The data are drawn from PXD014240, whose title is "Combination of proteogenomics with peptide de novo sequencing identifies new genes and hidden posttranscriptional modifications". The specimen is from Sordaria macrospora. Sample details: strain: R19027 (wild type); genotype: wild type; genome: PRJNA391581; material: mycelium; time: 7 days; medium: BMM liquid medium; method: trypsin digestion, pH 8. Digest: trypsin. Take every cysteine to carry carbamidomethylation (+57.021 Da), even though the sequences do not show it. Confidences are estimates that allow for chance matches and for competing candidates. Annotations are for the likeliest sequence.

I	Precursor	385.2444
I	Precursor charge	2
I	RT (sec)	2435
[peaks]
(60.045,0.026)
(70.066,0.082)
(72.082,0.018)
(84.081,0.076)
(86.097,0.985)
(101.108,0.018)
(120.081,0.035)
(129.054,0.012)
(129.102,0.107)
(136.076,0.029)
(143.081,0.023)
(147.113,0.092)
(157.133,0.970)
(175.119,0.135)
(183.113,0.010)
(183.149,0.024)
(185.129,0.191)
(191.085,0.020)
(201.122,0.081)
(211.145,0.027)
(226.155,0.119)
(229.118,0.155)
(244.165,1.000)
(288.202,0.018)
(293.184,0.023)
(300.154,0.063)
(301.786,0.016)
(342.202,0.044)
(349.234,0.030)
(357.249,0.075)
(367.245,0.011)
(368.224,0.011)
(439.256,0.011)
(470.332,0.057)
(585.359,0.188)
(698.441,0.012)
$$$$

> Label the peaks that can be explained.
* 147.113 = y1
* 244.165 = y2
* 357.249 = y3
* 470.332 = y4
* 585.359 = y5
* 293.184 = y5(2+)
* 698.441 = y6
* 185.129 = b2
* 300.154 = b3
* 129.102 = y1-18
* 226.155 = y2-18
* 157.133 = a2
* 183.149 = int. IP-28
* 201.122 = int. LD-28
* 211.145 = int. IP
* 229.118 = int. LD
* 342.202 = int. LDI
* 439.256 = int. DIIP
* 70.066 = immonium P
* 84.081 = immonium K-17
* 86.097 = immonium L/I
* 101.108 = immonium K

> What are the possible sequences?
ALDIIPK
P(correct): 99%

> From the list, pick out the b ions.
b2 and b3.

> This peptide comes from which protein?
Pentafunctional AROM polypeptide (SMACR_02366, A0A8S8ZL03), residues 1060 to 1066 (other genes whose proteins hold it: 1).